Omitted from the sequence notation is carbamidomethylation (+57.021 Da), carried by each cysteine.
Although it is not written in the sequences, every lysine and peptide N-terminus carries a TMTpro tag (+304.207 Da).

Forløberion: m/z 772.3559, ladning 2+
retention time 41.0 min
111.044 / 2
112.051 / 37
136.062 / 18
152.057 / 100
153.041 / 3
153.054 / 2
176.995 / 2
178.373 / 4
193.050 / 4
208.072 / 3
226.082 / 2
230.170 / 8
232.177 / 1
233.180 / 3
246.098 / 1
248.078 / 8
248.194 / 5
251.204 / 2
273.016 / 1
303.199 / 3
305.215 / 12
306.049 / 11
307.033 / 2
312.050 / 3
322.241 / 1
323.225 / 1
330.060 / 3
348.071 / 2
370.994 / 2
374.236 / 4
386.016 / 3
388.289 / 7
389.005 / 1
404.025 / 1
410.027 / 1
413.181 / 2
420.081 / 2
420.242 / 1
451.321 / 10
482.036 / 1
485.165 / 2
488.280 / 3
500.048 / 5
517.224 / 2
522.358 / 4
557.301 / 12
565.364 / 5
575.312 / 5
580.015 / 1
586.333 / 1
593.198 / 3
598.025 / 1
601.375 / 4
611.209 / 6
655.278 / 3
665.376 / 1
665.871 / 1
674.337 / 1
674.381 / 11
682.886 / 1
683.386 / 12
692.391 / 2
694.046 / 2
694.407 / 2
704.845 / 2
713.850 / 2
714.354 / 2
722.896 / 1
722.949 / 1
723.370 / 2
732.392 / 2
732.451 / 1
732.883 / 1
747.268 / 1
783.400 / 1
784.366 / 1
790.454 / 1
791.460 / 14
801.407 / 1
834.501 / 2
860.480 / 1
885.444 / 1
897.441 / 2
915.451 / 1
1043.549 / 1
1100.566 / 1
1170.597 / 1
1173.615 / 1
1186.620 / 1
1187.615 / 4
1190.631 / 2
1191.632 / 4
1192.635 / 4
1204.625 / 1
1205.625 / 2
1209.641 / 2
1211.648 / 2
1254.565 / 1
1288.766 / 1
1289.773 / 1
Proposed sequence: S[+79.9663]NS[+79.9663]PENK, probability 0.90
Modified residues: phosphorylation on S1 and phosphorylation on S3 | Calculated monoisotopic mass: 1542.6978 Da | Error: -0.3 ppm | Explained intensity: 12% | Bonds covered: 4 of 6 | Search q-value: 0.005 | Protein match: WW domain-containing adapter protein with coiled-coil (Wac, Q924H7) | Location: 62-68 | Taxon: Mus musculus | Residues the ladder does not order: S1-S3
Annotated peaks: intact tag = 305.215, y1 = 451.321, b2-H3PO4 = 488.280, y2 = 565.364, b3-H3PO4 = 655.278, y3 = 694.407, prec-H3PO4++ = 723.370, y4 = 791.460, y5-H3PO4 = 860.480

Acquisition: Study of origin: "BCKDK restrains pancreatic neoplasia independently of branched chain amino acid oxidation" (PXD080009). The analysed material came from Mus musculus. Conditions of this sample: material: pancreas tissue; extract: phosphopeptide enrichment (Fe-NTA). Enzyme used for proteolysis: trypsin. MS instrument: Orbitrap Fusion Lumos | fragmentation: HCD.